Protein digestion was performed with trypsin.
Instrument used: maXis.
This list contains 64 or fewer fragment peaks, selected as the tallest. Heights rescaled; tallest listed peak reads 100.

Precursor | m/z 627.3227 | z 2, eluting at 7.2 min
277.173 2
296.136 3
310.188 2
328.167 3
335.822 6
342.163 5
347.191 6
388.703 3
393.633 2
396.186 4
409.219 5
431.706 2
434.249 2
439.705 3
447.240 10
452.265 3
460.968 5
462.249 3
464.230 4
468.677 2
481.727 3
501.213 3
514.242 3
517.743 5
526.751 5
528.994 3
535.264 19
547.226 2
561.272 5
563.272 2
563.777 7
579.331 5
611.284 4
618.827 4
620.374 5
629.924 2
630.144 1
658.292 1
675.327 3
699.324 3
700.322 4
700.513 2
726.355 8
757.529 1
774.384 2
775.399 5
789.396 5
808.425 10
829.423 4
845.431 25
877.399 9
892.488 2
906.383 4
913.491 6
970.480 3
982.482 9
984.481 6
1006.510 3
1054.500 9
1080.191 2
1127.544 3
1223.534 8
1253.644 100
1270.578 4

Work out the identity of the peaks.
- 447.240: y3
- 561.272: y4
- 675.327: y5
- 774.384: y6
- 845.431: y7
- 982.482: y8
- 535.264: y9(2+)
- 409.219: b4
- 579.331: b6
- 347.191: b7(2+)
- 970.480: b9
- 658.292: y5-17
- 526.751: y9-17(2+)
- 462.249: b5-18
- 789.396: b8-18
- 1253.644: parent
- 296.136: SHA internal

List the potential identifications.
ALSHAVNNYHK (secure)

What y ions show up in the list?
y3, y4, y5, y6, y7, y8 and y9.

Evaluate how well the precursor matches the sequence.
The mass error is -0.3 ppm, as the calculated m/z is 627.3229.